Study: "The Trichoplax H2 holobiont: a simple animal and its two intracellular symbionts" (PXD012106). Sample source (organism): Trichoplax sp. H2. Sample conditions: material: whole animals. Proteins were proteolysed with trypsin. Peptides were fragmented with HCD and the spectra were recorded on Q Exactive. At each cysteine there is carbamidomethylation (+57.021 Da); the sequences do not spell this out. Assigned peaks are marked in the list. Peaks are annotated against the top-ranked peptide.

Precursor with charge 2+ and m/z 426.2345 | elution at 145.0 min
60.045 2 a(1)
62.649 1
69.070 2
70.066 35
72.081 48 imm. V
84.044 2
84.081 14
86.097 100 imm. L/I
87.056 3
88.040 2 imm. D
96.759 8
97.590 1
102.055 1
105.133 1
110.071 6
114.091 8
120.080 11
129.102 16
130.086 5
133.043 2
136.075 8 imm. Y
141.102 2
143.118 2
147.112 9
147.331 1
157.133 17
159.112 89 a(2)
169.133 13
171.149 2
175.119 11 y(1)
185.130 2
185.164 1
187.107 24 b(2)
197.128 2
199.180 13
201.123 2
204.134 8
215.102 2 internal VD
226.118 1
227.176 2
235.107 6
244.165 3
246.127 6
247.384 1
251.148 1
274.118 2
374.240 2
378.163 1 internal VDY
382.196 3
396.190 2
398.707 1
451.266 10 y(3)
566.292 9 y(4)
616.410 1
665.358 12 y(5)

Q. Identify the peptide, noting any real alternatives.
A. SVVDYLR, 0.85

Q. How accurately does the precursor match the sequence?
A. Calculated m/z: 426.2347; error: -0.5 ppm.

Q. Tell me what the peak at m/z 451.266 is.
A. The annotation at m/z 451.266 is y(3), which stands for the last 3 residues (YLR), charge 1+.

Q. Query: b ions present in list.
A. b2.